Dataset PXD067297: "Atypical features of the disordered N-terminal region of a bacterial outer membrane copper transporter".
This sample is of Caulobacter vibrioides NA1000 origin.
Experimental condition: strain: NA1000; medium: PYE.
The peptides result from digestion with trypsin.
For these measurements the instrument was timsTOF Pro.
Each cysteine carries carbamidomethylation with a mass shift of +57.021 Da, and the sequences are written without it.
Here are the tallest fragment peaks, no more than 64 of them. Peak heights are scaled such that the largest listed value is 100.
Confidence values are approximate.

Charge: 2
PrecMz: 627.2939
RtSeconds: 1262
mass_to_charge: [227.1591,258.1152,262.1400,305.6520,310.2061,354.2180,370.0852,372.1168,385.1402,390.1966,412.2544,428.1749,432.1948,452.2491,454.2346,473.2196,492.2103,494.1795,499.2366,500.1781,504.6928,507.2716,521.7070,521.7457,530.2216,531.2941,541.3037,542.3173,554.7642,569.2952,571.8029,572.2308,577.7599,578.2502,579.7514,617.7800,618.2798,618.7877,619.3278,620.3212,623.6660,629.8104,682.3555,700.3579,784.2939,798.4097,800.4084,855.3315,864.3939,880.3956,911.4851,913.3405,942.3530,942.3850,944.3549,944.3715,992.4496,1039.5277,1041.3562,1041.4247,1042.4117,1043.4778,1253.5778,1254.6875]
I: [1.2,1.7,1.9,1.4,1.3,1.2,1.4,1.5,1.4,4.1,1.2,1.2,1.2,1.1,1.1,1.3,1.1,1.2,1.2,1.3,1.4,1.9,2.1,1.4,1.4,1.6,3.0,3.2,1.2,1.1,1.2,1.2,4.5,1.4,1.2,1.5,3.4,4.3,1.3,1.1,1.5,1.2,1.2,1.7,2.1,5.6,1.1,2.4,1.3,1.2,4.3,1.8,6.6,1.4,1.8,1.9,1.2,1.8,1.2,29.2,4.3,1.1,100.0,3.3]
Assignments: y2 at 262.1400, y4 at 390.1966, y7 at 784.2939, y8 at 855.3315, y8(2+) at 428.1749, y9 at 942.3530, y10 at 1041.4247, y11(2+) at 577.7599, b8 at 864.3939, b10 at 992.4496, p-H2O(2+) at 618.2798, p-NH3(2+) at 618.7877, p at 1253.5778
ID: VLVSAPCDGADK, carrying a sodium ion in place of a proton (+21.982 Da) at an undetermined site
Match probability: 90%
Protein's organism: Caulobacter vibrioides
Observed mass: 1252.573 Da